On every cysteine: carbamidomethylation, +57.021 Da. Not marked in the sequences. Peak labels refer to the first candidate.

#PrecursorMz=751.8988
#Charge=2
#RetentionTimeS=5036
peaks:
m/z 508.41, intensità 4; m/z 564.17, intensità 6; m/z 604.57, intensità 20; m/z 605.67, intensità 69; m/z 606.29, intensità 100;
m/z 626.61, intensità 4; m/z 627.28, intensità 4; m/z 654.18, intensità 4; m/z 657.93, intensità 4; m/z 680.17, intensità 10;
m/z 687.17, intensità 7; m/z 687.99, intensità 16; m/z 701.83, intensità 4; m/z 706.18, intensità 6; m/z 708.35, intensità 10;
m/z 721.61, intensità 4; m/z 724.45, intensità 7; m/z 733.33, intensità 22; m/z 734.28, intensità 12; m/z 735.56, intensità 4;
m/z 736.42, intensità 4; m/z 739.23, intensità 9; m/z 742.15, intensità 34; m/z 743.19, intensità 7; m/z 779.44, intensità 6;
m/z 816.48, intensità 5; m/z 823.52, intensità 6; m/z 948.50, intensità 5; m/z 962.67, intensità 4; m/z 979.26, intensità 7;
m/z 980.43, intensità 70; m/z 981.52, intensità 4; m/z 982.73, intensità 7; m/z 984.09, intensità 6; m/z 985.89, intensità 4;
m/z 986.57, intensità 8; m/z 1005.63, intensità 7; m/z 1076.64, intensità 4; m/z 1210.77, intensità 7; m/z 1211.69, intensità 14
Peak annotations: 508.41 [y4]; 724.45 [y6]; 823.52 [y7]; 986.57 [y8]; 1211.69 [y10]; 606.29 [y10 2+]; 687.99 [y11 2+]; 680.17 [b6]; 779.44 [b7]
Matches:
- AGYPQYVSEILEK(+6) (very high)
Formula: C63[13C]6H105N15O22
Mass error: +4.7 ppm
Share of listed intensity explained: 32%
Backbone bonds with an ion: 6 of 12
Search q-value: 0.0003
Source protein: Leucine-rich PPR motif-containing protein, mitochondrial (Lrpprc, Q6PB66)
Position in protein: 314-326
Species: Mus musculus
Measured neutral mass: 1501.783 Da
Residues the ladder does not order: A1-G2, P4-Q5, S8-E9, I10-K13

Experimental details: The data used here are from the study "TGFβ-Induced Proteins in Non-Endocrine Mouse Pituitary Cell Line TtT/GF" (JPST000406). Species: Mus musculus. Conditions of this sample: strain: TtT/GF; material: cultured cells; silac mix: vehicle (light) and SB431542 TGFβ receptor I inhibitor (heavy); fraction: fraction 5. Digestion was done with trypsin. Instrument | LTQ Orbitrap. Expect fragment mass errors of up to 0.5 m/z.